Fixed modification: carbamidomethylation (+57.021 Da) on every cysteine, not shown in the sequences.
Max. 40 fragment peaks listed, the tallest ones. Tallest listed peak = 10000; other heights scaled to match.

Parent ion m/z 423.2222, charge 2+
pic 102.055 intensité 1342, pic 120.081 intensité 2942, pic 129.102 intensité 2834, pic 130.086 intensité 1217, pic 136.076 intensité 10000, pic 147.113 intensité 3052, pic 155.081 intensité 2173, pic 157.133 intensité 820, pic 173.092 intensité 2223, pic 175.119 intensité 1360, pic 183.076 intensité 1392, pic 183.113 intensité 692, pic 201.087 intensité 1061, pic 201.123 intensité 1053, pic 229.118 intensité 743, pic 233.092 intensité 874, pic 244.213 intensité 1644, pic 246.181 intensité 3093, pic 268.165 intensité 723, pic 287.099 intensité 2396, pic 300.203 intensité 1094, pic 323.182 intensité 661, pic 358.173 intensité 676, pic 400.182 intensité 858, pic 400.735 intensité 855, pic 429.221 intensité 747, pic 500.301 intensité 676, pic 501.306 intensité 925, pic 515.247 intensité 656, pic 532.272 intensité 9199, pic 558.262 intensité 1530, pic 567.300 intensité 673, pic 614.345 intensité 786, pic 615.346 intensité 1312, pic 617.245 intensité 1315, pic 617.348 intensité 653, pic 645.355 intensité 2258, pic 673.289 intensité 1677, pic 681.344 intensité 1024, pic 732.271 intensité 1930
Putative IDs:
- EAIGNDVK | very strong
Mods: none; Cleavages seen: 4 of 7; Taxon: Entamoeba histolytica; Residues the ladder does not order: E1-A2, G4-D6
Identified fragments:
| m/z | ion |
|---|---|
| 532.272 | y5 |
| 246.181 | y2 |
| 147.113 | y1 |
| 129.102 | y1-H2O |
| 287.099 | internal GND |
| 645.355 | y6 |
| 173.092 | a2 |
| 183.076 | b2-H2O |
| 102.055 | a1 |
| 130.086 | y1-NH3 |
| 201.087 | b2 |
| 400.182 | internal IGND |
| 323.182 | y6^2 |
| 515.247 | y5-NH3 |

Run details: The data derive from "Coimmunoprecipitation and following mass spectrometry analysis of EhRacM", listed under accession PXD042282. The sample was prepared from Entamoeba histolytica HM-1:IMSS. Recorded for this sample: strain: HM-1:IMSS; material: trophozoites; genotype: empty vector (pEhEx-HA mock); treatment: DSP crosslinking; medium: BIS medium; extract: anti-HA co-immunoprecipitation eluate. Proteolysis: trypsin. The experiment used Orbitrap Fusion Lumos as its mass spectrometer.